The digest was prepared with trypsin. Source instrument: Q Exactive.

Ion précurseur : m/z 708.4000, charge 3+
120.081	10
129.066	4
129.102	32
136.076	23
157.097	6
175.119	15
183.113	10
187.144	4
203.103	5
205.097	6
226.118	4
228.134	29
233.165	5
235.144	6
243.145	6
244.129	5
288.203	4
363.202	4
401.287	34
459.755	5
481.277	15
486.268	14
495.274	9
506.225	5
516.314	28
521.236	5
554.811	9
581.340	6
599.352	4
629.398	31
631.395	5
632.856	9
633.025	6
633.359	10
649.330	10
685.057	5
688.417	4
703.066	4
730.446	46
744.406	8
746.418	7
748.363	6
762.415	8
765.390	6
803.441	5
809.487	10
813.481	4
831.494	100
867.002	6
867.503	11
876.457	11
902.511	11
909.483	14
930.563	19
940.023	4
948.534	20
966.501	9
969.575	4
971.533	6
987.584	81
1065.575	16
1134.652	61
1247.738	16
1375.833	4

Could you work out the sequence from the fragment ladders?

Neutral precursor mass: 2122.178 Da, from m/z 708.4000 at charge 3+.

The y series is read from the C-terminus and starts from water plus a proton (19.018):
y1 175.119: +156.101 = R
y2 288.203: +113.084 = L/I
y3 401.287: +113.084 = L/I
y4 516.314: +115.027 = D
y5 629.398: +113.084 = L/I
y6 730.446: +101.048 = T
y7 831.494: +101.048 = T
y8 930.563: +99.069 = V
y9 987.584: +57.021 = G
y10 1134.652: +147.068 = F
y11 1247.738: +113.086 = L/I
y12 1375.833: +128.095 = K
Mass difference, last y ion to MH+: 747.35 = a stretch of undetermined residues

For the b series, read from the N-terminus and start from a proton (1.007):
b? 129.066: +128.059 = perhaps Q, or A + G (order unknown)
b? 228.134: +99.068 = V
b? 506.225: +278.091 = perhaps D + Y, or F + M, or M + M(+15.99) (order unknown)
b? 748.363: +242.138 = perhaps E + L/I, or K + N (order unknown)
b? 876.457: +128.094 = K

So far the sequence reads <gap 128.059>V<gap 278.091><gap 242.138>KLFGVTTLDLLR, with masses in place of the unread parts. Read L as L or I.

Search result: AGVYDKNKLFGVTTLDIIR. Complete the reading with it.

- AG: calculated 128.059, observed 128.059
- YD: calculated 278.090, observed 278.091
- KN: calculated 242.138, observed 242.138
Whole peptide: calculated 2122.179 Da, measured 2122.178.

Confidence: 0.99
Peak labels: 175.119 = y1+, 288.203 = y2+, 401.287 = y3+, 516.314 = y4+, 629.398 = y5+, 730.446 = y6+, 831.494 = y7+, 930.563 = y8+, 987.584 = y9+, 1134.652 = y10+, 1247.738 = y11+, 1375.833 = y12+, 688.417 = y12++, 809.487 = y14++, 867.002 = y15++, 948.534 = y16++, 129.066 = b2+, 228.134 = b3+, 506.225 = b5+, 748.363 = b7+, 876.457 = b8+, 495.274 = b9++, 813.481 = y7-H2O+, 969.575 = y9-H2O+, 940.023 = y16-NH3++, 971.533 = b9-H2O+, 486.268 = b9-H2O++, 129.102 = internal-GV-CO, 157.097 = internal-GV, 203.103 = internal-TT, 205.097 = internal-FG, 243.145 = internal-KN, 244.129 = internal-DK, 521.236 = internal-YDKN, 120.081 = F immonium, 136.076 = Y immonium, 867.503 = y15++ M+1